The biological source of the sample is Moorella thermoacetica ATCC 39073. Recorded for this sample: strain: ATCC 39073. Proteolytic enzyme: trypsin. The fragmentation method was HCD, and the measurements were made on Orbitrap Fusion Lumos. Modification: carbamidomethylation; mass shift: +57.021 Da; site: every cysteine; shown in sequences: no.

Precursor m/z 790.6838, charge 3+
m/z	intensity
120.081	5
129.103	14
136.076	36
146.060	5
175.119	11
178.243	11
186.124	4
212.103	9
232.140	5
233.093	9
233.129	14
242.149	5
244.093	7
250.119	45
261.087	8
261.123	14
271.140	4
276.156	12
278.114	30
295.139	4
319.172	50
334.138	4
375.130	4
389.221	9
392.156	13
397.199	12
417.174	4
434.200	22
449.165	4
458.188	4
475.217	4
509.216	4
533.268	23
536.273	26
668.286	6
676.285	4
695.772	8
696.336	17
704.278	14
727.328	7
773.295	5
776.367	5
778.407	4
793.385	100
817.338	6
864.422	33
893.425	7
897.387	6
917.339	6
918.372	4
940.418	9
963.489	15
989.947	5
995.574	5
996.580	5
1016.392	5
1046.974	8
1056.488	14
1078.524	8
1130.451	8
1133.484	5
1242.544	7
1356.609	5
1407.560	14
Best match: unknown